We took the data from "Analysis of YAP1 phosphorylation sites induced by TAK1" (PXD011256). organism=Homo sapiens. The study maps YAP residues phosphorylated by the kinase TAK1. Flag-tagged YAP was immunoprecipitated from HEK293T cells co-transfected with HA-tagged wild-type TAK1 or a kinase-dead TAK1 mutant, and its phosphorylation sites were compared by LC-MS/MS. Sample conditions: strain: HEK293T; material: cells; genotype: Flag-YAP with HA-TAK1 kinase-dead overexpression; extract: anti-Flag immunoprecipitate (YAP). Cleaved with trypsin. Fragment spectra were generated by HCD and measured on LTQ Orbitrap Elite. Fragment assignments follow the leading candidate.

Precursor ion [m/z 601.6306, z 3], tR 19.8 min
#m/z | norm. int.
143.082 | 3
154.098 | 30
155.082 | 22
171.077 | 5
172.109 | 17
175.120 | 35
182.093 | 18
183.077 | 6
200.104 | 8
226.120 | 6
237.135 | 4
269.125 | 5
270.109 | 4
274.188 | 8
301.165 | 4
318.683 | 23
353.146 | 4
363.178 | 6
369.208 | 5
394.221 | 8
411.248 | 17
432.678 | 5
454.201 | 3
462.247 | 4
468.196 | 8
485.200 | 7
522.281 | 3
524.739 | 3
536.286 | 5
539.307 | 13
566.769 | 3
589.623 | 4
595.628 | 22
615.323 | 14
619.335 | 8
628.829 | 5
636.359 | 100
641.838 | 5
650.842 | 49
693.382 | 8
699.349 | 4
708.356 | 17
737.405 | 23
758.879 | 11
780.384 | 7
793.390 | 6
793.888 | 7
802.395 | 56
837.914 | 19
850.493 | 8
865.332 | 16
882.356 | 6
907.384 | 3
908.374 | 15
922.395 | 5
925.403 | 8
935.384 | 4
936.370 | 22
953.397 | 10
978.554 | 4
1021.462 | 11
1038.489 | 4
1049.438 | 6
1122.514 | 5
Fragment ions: none made
Sequence: unknown
Observed mass: 1801.870 Da